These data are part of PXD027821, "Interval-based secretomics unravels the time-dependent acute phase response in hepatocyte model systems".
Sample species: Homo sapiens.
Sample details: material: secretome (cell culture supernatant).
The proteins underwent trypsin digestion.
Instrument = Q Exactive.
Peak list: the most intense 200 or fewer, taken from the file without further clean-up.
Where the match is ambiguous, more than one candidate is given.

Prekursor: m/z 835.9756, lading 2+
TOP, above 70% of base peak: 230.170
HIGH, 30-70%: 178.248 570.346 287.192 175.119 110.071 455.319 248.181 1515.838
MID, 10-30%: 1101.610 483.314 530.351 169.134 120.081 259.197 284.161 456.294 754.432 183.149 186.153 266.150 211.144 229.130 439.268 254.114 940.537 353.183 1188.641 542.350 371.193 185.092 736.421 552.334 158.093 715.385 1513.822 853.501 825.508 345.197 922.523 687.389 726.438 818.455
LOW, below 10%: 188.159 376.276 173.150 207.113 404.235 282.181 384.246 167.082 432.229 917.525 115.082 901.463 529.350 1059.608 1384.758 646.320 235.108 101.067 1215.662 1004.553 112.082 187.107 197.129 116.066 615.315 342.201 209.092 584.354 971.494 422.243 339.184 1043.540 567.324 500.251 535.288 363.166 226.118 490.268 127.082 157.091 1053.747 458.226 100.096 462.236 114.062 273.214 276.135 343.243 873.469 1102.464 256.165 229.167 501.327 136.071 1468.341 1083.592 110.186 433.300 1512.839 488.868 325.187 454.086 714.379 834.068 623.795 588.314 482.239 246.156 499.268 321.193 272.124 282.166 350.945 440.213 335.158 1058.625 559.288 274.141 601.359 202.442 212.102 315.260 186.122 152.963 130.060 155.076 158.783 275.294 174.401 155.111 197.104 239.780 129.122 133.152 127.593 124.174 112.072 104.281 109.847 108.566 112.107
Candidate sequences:
1) [TMT6plex]-GPVSPSVSFQPLAR 99%
Chemical formula: C73[13C]4H124N19[15N]O21
Calculated monoisotopic mass: 1669.9354 Da
Mass error: +0.7 ppm
Backbone bonds with an ion: 12 of 13
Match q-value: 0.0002
Precursor neutral mass: 1669.937 Da
Order taken from the database: P11-L12
Ions assigned:
ion	m/z
y1	175.119
y2	246.156
y4	456.294
y5	584.354
y7	818.455
y8	917.525
y9	1004.553
y10	1101.610
y11	1188.641
y13	1384.758
b1	287.192
b2	384.246
b3	483.314
b4	570.346
b6	754.432
b7	853.501
b8	940.537
b10	1215.662
y1-NH3	158.093
y2-NH3	229.130
y4-NH3	439.268
y5-NH3	567.324
y10-H2O	1083.592
b4-H2O	552.334
b6-H2O	736.421
b8-H2O	922.523
a1	259.197
a3	455.319
a4	542.350
a6	726.438
a7	825.508
int. SPS-H2O	254.114
int. PVS-H2O	266.150
int. SPS	272.124
int. SVS	274.141
int. PLA	282.181
int. PVS	284.161
int. SFQ	363.166
int. VSPS	371.193
int. VSFQ	462.236
int. PSVSFQ	646.320
imm F	120.081
whole tag	230.170